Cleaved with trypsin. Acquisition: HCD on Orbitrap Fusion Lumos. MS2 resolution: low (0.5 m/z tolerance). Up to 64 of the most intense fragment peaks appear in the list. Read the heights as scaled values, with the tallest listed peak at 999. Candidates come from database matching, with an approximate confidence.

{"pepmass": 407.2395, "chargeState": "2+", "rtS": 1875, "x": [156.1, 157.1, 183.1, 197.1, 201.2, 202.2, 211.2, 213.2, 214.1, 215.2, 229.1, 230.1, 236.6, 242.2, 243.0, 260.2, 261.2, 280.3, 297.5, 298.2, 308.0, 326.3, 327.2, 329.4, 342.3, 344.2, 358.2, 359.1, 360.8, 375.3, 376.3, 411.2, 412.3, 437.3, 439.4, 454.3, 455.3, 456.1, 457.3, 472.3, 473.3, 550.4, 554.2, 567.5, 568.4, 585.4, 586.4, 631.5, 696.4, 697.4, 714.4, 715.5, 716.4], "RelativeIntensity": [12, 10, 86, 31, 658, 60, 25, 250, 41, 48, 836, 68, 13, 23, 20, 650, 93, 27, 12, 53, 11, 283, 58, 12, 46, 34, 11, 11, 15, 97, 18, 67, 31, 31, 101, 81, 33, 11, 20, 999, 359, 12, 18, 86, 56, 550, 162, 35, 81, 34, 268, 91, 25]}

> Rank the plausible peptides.
VEIPDIK (confidence 99%)

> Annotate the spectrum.
ion	m/z
a2	201.2
b2-H2O	211.2
b2	229.1
y2-H2O	242.2
y2	260.2
b3	342.3
y3	375.3
y3 13C	376.3
b4	439.4
y4-H2O	454.3
y4	472.3
y4 13C	473.3
y5	585.4
y5 13C	586.4
y6-H2O	696.4
y6	714.4
y6 13C	715.5

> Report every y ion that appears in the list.
y2, y3, y4, y5 and y6.

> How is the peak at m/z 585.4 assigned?
The signal at m/z 585.4 corresponds to y5, namely the last 5 residues (IPDIK), charge 1+.

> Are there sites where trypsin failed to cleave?
None present.